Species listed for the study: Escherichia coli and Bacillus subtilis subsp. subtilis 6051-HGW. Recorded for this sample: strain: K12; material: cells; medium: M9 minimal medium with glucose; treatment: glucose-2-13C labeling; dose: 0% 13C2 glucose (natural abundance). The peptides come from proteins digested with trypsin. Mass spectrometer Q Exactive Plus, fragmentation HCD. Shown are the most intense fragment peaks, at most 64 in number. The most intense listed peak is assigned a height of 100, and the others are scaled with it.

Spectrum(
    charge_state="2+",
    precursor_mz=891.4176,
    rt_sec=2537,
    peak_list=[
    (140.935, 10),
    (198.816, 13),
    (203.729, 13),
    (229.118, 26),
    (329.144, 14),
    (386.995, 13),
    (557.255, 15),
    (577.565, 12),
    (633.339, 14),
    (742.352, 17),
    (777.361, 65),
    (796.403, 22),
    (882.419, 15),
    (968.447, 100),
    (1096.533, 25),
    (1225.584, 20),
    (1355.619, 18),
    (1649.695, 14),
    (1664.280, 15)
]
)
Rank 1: VEAQEEKGDYNSGTVR, 0.90
PTMs: none; Matched intensity: 72%; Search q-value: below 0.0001; Taxon: Escherichia coli; Observed mass: 1780.821 Da; Order not shown by the fragments: V1-E2, A3-E5, G8-D9, N11-R16
Peak annotations:
mz,ion
633.339,y6
796.403,y7 +Y
968.447,y9 +GD
1096.533,y10 +K
1225.584,y11 +E
777.361,y14(2+) +AQE
229.118,b2 +VE
557.255,b5 +AQE
882.419,p-H2O(2+)
329.144,internal EAQ